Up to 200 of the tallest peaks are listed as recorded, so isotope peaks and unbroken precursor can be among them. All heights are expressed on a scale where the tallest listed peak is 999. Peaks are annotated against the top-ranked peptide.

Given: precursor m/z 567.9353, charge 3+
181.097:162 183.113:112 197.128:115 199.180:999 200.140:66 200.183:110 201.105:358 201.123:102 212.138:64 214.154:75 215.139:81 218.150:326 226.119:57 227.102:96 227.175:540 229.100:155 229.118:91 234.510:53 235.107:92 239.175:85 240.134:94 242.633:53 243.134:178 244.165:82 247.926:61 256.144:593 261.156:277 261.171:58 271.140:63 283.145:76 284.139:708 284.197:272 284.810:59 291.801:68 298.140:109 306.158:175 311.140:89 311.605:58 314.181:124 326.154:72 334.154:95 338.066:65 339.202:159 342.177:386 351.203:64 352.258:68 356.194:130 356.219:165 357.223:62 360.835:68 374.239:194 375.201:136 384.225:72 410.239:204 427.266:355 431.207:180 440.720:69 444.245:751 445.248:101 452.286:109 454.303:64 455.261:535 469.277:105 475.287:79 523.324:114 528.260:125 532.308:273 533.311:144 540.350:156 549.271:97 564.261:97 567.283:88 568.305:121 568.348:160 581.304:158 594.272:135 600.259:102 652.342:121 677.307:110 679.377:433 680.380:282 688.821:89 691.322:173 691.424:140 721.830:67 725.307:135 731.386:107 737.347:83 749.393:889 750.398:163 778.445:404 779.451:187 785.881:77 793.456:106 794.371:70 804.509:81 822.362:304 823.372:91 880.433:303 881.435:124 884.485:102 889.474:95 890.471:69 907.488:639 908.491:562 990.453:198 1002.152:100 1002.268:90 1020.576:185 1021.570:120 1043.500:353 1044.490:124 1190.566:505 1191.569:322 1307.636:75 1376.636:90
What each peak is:
mz,ion
749.393,y7
444.245,y4
1190.566,y10
201.105,a2
1043.500,y9
218.150,y2
1191.569,y10 13C
822.362,b6
880.433,y8
431.207,internal-PWF
306.158,internal-PAH
691.322,internal-PPWFY
750.398,y7 13C
581.304,y5
229.100,b2
375.201,y7^2+
725.307,internal-PWFYM
594.272,internal-PWFY
528.260,internal-PPWF
881.435,y8 13C
652.342,y6
298.140,internal-PEA
731.386,y7-18
201.123,y2-17
445.248,y4 13C
823.372,b6 13C
1376.636,y11
688.821,y11^2+
737.347,y12^2+
785.881,y13^2+
326.154,b3
794.371,a6
440.720,y8^2+
200.140,y2-18
Best hit: MPPWFYMPAHPEAK
ID confidence: high, 99%
Mods: none | Chemical formula: C82H112N18O18S2 | Calculated monoisotopic mass: 1700.7843 Da | Mass error: -0.2 ppm | Matched intensity: 33% | Bonds covered: 11 of 13 | Source protein: Cytochrome c, putative (CT1704, Q8KBS9) | Location: 110-123 | Organism: Chlorobaculum tepidum | Neutral mass: 1700.784 Da | Order not shown by the fragments: P11-E12, A13-K14
Probable second peptide in the scan: ILEVFGTLGGK, 2+, precursor 567.33. Ions: b2 227.175, y3 261.156, b3 356.219, y4 374.239, y5 475.287, y6 532.308, y7 679.377, y8 778.445, y9 907.488, y10 1020.576

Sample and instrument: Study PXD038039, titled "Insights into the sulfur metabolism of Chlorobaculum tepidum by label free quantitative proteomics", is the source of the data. The sample was prepared from Chlorobaculum tepidum TLS. The sample: material: whole cell lysate; time: 40 hours post incubation. The digesting enzyme was trypsin. Which fragmentation method? HCD.